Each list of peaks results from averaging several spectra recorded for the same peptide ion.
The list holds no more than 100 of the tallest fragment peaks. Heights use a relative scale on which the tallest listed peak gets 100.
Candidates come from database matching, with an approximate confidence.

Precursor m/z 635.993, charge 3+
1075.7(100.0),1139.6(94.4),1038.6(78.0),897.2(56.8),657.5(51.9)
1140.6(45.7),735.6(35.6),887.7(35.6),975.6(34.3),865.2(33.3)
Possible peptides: {"LAVAGAFHTSFM[Oxidation]QPAVSR": "tentative"}
Annotation: 1139.6 = y(10), 1038.6 = y(9), 897.2 = y(17)(2+), 657.5 = y(6), 1140.6 = y(10)+i

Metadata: Derived from Zea mays. Fragmentation mode: HCD. Fragment m/z values are accurate only to about 0.5.